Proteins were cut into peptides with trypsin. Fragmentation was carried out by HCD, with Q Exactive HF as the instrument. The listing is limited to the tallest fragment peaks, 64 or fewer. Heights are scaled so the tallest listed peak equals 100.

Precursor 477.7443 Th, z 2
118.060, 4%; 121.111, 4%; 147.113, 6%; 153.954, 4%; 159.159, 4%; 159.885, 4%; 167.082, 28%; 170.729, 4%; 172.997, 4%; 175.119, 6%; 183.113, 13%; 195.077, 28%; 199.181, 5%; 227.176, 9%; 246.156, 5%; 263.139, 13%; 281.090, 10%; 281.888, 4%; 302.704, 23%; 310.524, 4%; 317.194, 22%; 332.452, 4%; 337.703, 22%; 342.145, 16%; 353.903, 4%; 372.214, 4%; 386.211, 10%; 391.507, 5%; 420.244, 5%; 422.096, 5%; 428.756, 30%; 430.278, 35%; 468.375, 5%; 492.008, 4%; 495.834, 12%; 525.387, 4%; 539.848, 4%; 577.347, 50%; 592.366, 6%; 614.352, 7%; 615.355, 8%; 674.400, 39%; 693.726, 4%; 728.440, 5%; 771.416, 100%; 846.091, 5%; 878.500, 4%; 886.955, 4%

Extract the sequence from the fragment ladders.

The precursor is at m/z 477.7443, its charge is 2+, and its neutral mass is 953.474 Da.

In the y series, reading runs from the C-terminus and begins at water plus a proton (19.018):
y1 175.119: +156.101 = R
y2 246.156: +71.037 = A
y3 317.194: +71.038 = A
y4 430.278: +113.084 = L/I
y5 577.347: +147.069 = F
y6 674.400: +97.053 = P
Subtract the last y ion from the whole peptide (MH+): 280.08 = residues left unassigned

What the steps support is {280.08}PFLAAR; they leave the rest open. Mass does not tell L from I, so L stands for either.

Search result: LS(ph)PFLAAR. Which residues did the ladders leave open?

280.08 = LS(ph) (calculated 280.082)
The peptide's calculated mass is 953.474 Da.

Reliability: 99%
Labelled peaks: {"y5": 577.347, "y6": 674.400, "y4": 430.278, "prec-H3PO4^2+": 428.756, "y3": 317.194, "y6^2+": 337.703, "b2-H3PO4": 183.113, "b2": 281.090, "y1": 175.119, "y2": 246.156, "y7-H3PO4^2+": 372.214}